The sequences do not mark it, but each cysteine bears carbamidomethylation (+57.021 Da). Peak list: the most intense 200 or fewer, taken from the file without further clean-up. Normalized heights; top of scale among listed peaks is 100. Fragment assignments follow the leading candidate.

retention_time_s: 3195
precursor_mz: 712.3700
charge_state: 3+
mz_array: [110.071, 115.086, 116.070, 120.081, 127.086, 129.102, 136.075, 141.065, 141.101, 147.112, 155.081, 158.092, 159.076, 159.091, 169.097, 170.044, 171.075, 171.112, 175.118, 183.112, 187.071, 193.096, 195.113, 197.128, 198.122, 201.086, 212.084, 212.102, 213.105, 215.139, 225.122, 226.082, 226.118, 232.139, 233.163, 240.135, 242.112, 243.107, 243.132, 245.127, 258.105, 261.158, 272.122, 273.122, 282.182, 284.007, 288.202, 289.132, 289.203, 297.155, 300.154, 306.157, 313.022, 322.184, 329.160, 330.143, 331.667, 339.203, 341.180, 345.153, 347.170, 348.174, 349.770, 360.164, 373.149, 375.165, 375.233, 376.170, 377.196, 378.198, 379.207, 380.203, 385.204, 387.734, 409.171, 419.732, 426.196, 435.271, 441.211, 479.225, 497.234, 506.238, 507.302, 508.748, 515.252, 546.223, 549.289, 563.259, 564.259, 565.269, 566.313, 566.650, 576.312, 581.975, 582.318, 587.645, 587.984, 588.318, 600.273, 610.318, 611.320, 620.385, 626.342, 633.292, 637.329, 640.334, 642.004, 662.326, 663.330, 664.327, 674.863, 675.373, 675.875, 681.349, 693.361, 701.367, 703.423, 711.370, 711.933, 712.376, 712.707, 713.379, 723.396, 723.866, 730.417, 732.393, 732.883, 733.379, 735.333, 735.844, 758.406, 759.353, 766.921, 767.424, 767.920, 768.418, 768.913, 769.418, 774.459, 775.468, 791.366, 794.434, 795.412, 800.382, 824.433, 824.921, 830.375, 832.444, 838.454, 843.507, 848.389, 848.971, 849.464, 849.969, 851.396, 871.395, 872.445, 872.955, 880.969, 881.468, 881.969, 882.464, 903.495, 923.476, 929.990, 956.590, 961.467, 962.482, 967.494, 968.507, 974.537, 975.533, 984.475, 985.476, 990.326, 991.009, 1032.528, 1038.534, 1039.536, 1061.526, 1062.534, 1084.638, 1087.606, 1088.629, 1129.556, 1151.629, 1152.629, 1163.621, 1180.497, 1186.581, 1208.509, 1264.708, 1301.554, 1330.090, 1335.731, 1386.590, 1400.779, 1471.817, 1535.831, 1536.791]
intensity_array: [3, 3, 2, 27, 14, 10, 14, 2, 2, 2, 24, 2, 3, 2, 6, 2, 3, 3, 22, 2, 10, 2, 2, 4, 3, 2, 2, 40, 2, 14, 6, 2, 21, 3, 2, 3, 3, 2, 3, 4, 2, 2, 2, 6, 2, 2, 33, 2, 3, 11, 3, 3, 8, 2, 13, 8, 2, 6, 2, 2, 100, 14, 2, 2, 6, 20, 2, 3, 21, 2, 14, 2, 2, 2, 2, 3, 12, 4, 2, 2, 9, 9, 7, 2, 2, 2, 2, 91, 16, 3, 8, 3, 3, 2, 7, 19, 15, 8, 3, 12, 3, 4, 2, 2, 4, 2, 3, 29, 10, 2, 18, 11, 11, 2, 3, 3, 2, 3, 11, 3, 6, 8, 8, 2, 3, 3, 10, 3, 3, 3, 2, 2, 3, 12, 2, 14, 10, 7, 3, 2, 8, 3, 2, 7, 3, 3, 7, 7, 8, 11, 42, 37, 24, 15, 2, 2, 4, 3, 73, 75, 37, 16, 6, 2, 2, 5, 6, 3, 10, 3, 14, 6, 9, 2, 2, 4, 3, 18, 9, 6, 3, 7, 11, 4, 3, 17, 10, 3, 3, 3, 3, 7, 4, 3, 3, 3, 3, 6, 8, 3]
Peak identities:
m/z 175.118: y1+ +R
m/z 232.139: y2+ +G
m/z 379.207: y3+ +F
m/z 507.302: y4+ +K
m/z 620.385: y5+ +L
m/z 767.424: y6+ +M[Oxidation]
m/z 838.454: y7+ +A
m/z 419.732: y7++
m/z 967.494: y8+ +E
m/z 1038.534: y9+ +A
m/z 1151.629: y10+ +L
m/z 576.312: y10++
m/z 1264.708: y11+ +L
m/z 1335.731: y12+ +A
m/z 1535.831: y14+ +AE
m/z 768.418: y14++
m/z 832.444: y15++ +Q
m/z 880.969: y16++ +P
m/z 642.004: y17+++ +Y
m/z 991.009: y18++ +G
m/z 693.361: y19+++ +P
m/z 155.081: b2+ +GP
m/z 212.102: b3+ +G
m/z 375.165: b4+ +Y
m/z 600.273: b6+ +PQ
m/z 871.395: b9+ +AEA
m/z 984.475: b10+ +L
m/z 158.092: y1-NH3+
m/z 703.423: y6-CH4SO+
m/z 774.459: y7-CH4SO+
m/z 387.734: y7-CH4SO++
m/z 903.495: y8-CH4SO+
m/z 974.537: y9-CH4SO+
m/z 1400.779: y13-CH4SO+
m/z 1471.817: y14-CH4SO+
m/z 848.971: y16-CH4SO++
m/z 872.445: y16-NH3++
m/z 127.086: a2+
m/z 347.170: a4+
m/z 272.122: internal AEA
m/z 297.155: internal PQA
m/z 385.204: internal AEAL
m/z 426.196: internal PQAE
m/z 497.234: internal PQAEA
m/z 610.318: internal PQAEAL
m/z 120.081: imm F
m/z 136.075: imm Y
m/z 213.105: b3+ M+1
m/z 348.174: a4+ M+1
m/z 376.170: b4+ M+1
m/z 611.320: internal PQAEAL M+1
m/z 768.913: y14++ M+1
m/z 769.418: y14++ M+2
m/z 775.468: y7-CH4SO+ M+1
m/z 881.468: y16++ M+1
m/z 881.969: y16++ M+2
m/z 882.464: y16++ M+3
m/z 975.533: y9-CH4SO+ M+1
m/z 985.476: b10+ M+1
m/z 1039.536: y9+ M+1
m/z 1152.629: y10+ M+1
Interpretation: GPGYPQAEALLAEAM[Oxidation]LKFGR
Conf.: very high
Modified residues: oxidation on M15; Monoisotopic mass: 2134.0881 Da; From protein: Endophilin-A1 (SH3GL2, Q99962); Order not fixed by the main ion series: A7-E8

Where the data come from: Taxonomy: Homo sapiens. Protein cleavage by trypsin. Fragmentation type: HCD.